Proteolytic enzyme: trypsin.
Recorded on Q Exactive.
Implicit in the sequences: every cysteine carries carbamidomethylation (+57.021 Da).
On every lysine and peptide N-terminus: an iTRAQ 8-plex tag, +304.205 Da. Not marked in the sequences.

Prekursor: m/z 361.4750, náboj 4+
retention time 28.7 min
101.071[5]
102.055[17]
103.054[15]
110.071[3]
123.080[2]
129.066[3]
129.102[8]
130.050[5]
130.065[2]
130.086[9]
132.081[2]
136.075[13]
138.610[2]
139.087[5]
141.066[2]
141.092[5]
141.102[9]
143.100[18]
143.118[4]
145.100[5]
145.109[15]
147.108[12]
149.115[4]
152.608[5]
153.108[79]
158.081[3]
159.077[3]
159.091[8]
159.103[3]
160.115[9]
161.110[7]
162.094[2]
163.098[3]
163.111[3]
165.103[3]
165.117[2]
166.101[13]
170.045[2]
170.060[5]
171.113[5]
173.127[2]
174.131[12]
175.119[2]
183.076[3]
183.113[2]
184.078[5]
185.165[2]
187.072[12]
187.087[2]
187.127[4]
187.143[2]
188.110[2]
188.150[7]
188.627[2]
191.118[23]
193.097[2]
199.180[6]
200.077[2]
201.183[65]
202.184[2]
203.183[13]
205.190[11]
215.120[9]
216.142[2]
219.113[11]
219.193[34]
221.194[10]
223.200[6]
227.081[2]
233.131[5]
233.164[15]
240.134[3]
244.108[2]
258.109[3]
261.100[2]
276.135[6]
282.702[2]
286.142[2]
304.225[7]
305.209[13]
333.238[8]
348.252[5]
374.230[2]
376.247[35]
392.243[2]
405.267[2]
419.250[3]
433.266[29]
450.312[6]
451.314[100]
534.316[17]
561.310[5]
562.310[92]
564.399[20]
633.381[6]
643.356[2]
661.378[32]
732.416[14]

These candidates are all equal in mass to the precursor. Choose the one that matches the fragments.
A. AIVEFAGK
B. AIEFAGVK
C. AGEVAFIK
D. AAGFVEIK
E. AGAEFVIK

The answer is C. b and y ions that find a matching peak: 3 for A, 3 for B, 9 for C, 5 for D and 6 for E.

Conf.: secure, 99%
Assignments: 102.055 imm. E; 282.702 y2++; 305.209 whole tag; 348.252 a1+; 376.247 b1+; 405.267 a2+; 433.266 b2+; 451.314 y1+; 534.316 y7++; 562.310 b3+; 564.399 y2+; 633.381 a4+; 661.378 b4+; 732.416 b5+